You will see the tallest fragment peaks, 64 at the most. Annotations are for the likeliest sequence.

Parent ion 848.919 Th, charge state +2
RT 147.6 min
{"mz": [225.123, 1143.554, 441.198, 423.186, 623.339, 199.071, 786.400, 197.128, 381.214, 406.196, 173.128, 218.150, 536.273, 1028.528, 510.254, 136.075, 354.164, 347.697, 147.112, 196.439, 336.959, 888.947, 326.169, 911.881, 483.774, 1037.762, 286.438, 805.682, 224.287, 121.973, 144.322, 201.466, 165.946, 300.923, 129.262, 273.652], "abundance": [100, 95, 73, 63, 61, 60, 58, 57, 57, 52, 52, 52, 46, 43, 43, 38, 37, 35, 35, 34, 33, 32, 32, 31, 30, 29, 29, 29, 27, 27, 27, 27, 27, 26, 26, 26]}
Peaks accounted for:
m/z 147.11: y1 +K
m/z 218.15: y2 +A
m/z 381.21: y3 +Y
m/z 510.25: y4 +E
m/z 623.34: y5 +L
m/z 786.40: y6 +Y
m/z 1028.53: y8 +EL
m/z 1143.55: y9 +D
m/z 225.12: b2 +[Gln->pyro-Glu]-QL
m/z 354.16: b3 +E
m/z 441.20: b4 +S
m/z 423.19: b4-18
m/z 536.27: b5-18
m/z 197.13: a2
m/z 326.17: a3
m/z 406.20: int. ELY
m/z 136.08: immonium Y
Putative peptide: [Gln->pyro-Glu]-QLESIDELYLEYAK
Est. probability: 99%
Modified residues: cyclisation to pyroglutamate on the N-terminus
Calculated monoisotopic mass: 1695.8243 Da
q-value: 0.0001
From protein: Actinin alpha 4 (ACTN4, A0A671W9K9)
Protein positions: 578-591
Precursor neutral mass: 1695.823 Da

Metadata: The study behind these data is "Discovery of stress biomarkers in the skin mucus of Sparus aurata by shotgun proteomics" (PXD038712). This one is from Sparus aurata. Sample details: material: skin mucus; treatment: hypoxia. Proteins were proteolysed with trypsin. Source instrument: Q Exactive.